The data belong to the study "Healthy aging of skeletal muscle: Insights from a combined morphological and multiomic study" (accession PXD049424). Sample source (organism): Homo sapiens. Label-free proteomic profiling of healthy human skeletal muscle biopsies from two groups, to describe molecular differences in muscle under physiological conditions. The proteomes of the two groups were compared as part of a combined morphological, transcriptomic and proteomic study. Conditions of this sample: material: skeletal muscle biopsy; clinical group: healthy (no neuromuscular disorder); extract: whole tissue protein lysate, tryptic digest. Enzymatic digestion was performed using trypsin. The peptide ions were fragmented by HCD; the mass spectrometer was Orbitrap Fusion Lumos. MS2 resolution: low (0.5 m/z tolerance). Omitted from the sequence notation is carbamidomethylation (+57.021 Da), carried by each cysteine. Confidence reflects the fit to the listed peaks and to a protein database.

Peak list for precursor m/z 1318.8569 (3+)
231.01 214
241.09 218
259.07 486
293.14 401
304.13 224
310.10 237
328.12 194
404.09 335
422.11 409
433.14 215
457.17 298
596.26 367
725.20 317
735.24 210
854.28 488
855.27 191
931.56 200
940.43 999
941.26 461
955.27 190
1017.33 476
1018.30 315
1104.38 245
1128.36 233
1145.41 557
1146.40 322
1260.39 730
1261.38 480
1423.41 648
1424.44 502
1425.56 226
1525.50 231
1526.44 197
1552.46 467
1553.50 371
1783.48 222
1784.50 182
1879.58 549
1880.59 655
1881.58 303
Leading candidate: EEYEEYDYKEFEEYEPTEEYDQYEEYEER
How sure: 99%
Modified residues: none
Chemical formula: C176H228N34O71
Calculated mass: 3953.5276 Da
Share of listed intensity explained: 81%
From protein: Titin (TTN, Q8WZ42)
Species: Homo sapiens
Cleavage: one end was not made by the enzyme
Order taken from the database: E4-F11, Y14-E15, P16-E18, E28-R29
Peaks accounted for: 940.43 -> y(14)^2; 1260.39 -> y(9); 1880.59 -> y(14) iso1; 1423.41 -> y(10); 1145.41 -> y(8); 1879.58 -> y(14); 1424.44 -> y(10) iso1; 854.28 -> y(6); 259.07 -> b(2); 1261.38 -> y(9) iso1; 1017.33 -> y(7); 1552.46 -> y(11); 422.11 -> b(3); 1553.50 -> y(11) iso1; 596.26 -> y(4); 404.09 -> b(3)-H2O; 1146.40 -> y(8) iso1; 725.20 -> y(5); 1018.30 -> y(7) iso1; 1128.36 -> y(8)-NH3 or b(17)-H2O^2; 1525.50 -> b(11); 304.13 -> y(2); 1783.48 -> b(13); 241.09 -> b(2)-H2O; 433.14 -> y(3); 231.01 -> a(2); 931.56 -> y(14)-H2O^2; 1526.44 -> b(11) iso1; 855.27 -> y(6) iso1; 1784.50 -> b(13) iso1